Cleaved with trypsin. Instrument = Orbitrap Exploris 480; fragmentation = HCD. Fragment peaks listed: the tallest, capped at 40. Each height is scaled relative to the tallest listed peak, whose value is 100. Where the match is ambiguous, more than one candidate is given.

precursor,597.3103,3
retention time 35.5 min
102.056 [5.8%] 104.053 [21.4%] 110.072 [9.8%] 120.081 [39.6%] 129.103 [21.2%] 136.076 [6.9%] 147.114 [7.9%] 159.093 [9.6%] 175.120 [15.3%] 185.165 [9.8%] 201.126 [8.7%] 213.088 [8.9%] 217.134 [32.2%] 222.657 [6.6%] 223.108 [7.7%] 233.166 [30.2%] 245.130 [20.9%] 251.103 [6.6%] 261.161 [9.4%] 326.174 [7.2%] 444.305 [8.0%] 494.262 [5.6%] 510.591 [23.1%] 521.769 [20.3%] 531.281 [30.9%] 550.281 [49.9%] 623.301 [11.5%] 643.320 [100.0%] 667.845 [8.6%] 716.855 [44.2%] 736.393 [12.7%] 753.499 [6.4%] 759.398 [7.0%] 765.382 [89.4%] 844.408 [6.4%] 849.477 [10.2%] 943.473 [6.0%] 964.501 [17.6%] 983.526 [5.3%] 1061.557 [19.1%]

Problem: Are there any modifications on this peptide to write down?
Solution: Modifications to report: none.

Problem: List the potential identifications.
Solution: FLPFWGPGEEADIRR (99%)

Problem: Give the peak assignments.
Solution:
102.056: E immonium
120.081: F immonium
159.093: W immonium
175.120: y1
217.134: int PF-28
222.657: y3^2
233.166: a2
245.130: int PF
261.161: b2
444.305: y3
510.591: y13^3
521.769: y9^2
550.281: y10^2
643.320: y11^2
716.855: y12^2
765.382: y13^2
Likely co-fragmented peptide: MPDLIEFAEK, charge 2, m/z 596.80; its peaks: y1 147.114, y4 494.262, y6 736.393, y7 849.477, y8 964.501, y9 1061.557